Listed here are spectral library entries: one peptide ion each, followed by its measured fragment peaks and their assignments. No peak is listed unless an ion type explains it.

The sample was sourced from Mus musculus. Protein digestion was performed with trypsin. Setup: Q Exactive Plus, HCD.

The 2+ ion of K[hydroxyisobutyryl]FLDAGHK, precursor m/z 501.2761
1. (101.071 6) = internal AG-CO
2. (110.072 46) = imm(H)
3. (120.081 43) = imm(F)
4. (129.066 5) = internal AG
5. (129.103 18) = y1-H2O
6. (130.087 14) = y1-NH3
7. (147.113 21) = y1
8. (167.094 4) = internal GH-CO
9. (187.145 51) = a1
10. (195.087 9) = internal GH
11. (266.126 10) = internal AGH
12. (266.162 20) = y2-H2O
13. (284.172 33) = y2
14. (334.213 100) = a2
15. (341.193 20) = y3
16. (344.197 4) = b2-H2O
17. (362.207 16) = b2
18. (376.188 3) = internal FLD
19. (381.153 7) = internal DAGH
20. (394.219 6) = y4-H2O
21. (412.231 43) = y4
22. (457.279 3) = b3-H2O
23. (475.294 8) = b3
24. (509.252 4) = y5-H2O
25. (510.239 4) = y5-NH3
26. (527.259 26) = y5
27. (590.325 4) = b4
28. (622.331 10) = y6-H2O
29. (623.321 3) = y6-NH3
30. (640.344 65) = y6
31. (769.409 9) = y7-H2O
32. (787.414 46) = y7
Certainty: strong

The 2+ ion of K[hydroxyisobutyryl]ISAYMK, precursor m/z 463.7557
1. (104.053 11) = imm(M)
2. (129.103 52) = y1-H2O
3. (130.087 33) = y1-NH3
4. (136.076 87) = imm(Y)
5. (147.113 59) = y1
6. (187.145 48) = a1
7. (254.152 10) = internal ISA-H2O
8. (260.143 5) = y2-H2O
9. (272.163 5) = internal ISA
10. (278.154 45) = y2
11. (300.229 100) = a2
12. (322.141 41) = internal SAY
13. (328.223 6) = b2
14. (415.257 5) = b3
15. (441.218 20) = y3
16. (468.280 3) = b4-H2O
17. (486.295 4) = b4
18. (495.226 3) = y4-NH3
19. (512.255 7) = y4
20. (599.288 48) = y5
21. (712.375 18) = y6
Certainty: strong

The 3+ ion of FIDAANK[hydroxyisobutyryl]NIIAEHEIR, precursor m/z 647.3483
1. (110.071 4) = imm(H)
2. (120.081 100) = imm(F)
3. (143.083 2) = internal AA
4. (159.077 6) = internal DA-CO
5. (175.120 15) = y1
6. (187.071 11) = internal DA
7. (201.123 8) = internal ID-CO
8. (215.140 3) = internal EI-CO
9. (229.119 7) = internal ID
10. (233.166 84) = a2
11. (243.135 4) = internal EI
12. (258.109 9) = internal DAA
13. (261.160 11) = b2
14. (288.204 15) = y2
15. (329.182 13) = internal NK[hydroxyisobutyryl]
16. (372.150 5) = internal DAAN
17. (376.186 14) = b3
18. (400.223 5) = y3-NH3
19. (417.248 7) = y3
20. (442.270 4) = internal K[hydroxyisobutyryl]NI
21. (443.225 5) = internal NK[hydroxyisobutyryl]N
22. (537.284 3) = b9++
23. (554.306 18) = y4
24. (683.343 13) = y5
25. (711.890 4) = y11++
26. (754.386 53) = y6
27. (849.460 4) = y7-H2O
28. (850.441 5) = y7-NH3
29. (867.471 52) = y7
30. (980.554 22) = y8
31. (1094.599 39) = y9
32. (1308.721 9) = y10
Certainty: strong

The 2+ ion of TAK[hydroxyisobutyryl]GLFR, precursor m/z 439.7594
1. (112.087 2) = imm(R-NH3)
2. (120.081 12) = imm(F)
3. (145.097 67) = a2
4. (155.082 2) = b2-H2O
5. (158.093 6) = y1-NH3
6. (173.093 13) = b2
7. (175.119 28) = y1
8. (233.165 2) = internal LF-CO
9. (258.182 1) = internal AK[hydroxyisobutyryl]-CO
10. (261.161 1) = internal LF
11. (272.161 7) = internal K[hydroxyisobutyryl]G
12. (286.176 3) = internal AK[hydroxyisobutyryl]
13. (305.162 17) = y2-NH3
14. (318.183 2) = internal GLF
15. (322.188 10) = y2
16. (343.199 4) = internal AK[hydroxyisobutyryl]G
17. (353.716 8) = y5++
18. (369.213 2) = b3-H2O
19. (385.246 11) = internal K[hydroxyisobutyryl]GL
20. (387.225 5) = b3
21. (389.235 2) = y6++
22. (418.250 2) = y3-NH3
23. (430.753 1) = p-H2O++
24. (435.273 8) = y3
25. (475.269 6) = y4-NH3
26. (492.294 100) = y4
27. (706.427 69) = y5
28. (777.465 20) = y6
Certainty: strong

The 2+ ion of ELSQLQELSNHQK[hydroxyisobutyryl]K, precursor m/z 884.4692
1. (101.071 17) = imm(Q)
2. (102.055 7) = a1
3. (110.071 35) = imm(H)
4. (129.102 17) = y1-H2O
5. (147.113 24) = y1
6. (215.140 100) = a2
7. (225.124 40) = b2-H2O
8. (243.135 41) = b2
9. (311.172 31) = internal LSQ-H2O
10. (312.159 44) = b3-H2O
11. (329.183 52) = internal LSQ
12. (361.245 38) = y2
13. (440.214 43) = b4-H2O
14. (458.231 28) = b4
15. (471.295 20) = y3-H2O
16. (489.306 18) = y3
17. (553.297 19) = b5-H2O
18. (626.367 41) = y4
19. (763.397 16) = y12++
20. (810.425 29) = y6-NH3
21. (827.444 55) = y6
22. (923.485 31) = b8-H2O
23. (940.523 41) = y7
24. (941.530 41) = y7 iso1
25. (1051.555 24) = y8-H2O
26. (1052.546 25) = y8-NH3
27. (1069.574 68) = y8
28. (1179.614 21) = y9-H2O
29. (1180.604 60) = y9-NH3
30. (1197.626 40) = y9
31. (1310.707 39) = y10
Certainty: strong